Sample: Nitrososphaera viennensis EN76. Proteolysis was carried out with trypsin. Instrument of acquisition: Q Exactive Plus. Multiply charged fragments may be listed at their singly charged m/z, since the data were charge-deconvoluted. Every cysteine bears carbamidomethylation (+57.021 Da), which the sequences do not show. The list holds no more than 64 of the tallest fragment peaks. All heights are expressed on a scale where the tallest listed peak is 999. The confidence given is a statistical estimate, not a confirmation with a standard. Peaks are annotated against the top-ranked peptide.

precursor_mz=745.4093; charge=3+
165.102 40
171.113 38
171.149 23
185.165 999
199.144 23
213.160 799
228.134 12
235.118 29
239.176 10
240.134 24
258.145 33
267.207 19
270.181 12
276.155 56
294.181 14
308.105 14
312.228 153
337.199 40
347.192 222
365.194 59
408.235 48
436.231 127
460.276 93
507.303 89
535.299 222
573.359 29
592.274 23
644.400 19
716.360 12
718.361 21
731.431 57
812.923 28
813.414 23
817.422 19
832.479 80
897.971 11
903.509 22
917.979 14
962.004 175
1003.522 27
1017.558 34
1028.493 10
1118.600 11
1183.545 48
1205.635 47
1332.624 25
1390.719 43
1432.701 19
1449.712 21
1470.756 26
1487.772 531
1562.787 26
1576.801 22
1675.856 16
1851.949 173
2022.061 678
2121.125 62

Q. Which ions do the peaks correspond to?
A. 171.113 -> int. VA | 171.149 -> int. VV-28 | 185.165 -> a2 | 199.144 -> int. VV | 213.160 -> b2 | 228.134 -> int. VAG | 235.118 -> int. HP | 258.145 -> y2-18 | 270.181 -> int. VVA | 276.155 -> y2 | 312.228 -> b3 | 347.192 -> y3 | 365.194 -> int. GGLH | 460.276 -> y4 | 573.359 -> y5 | 644.400 -> y6 | 731.431 -> y7 | 812.923 -> y16^2 | 832.479 -> y8 | 897.971 -> y18^2 | 903.509 -> y9 | 917.979 -> y19-17^2 | 962.004 -> y20^2 | 1017.558 -> y10 | 1118.600 -> y11 | 1205.635 -> y12 | 1390.719 -> y14 | 1470.756 -> y15-17 | 1487.772 -> y15 | 1851.949 -> y19 | 2022.061 -> y21 | 2121.125 -> y22

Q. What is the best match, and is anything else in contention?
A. {"IVVAGGLHPGQSTNATSALIAEK": "99%"}

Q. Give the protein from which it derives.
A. Uridylate kinase (pyrH, A0A060HNM3), residues 113 to 135.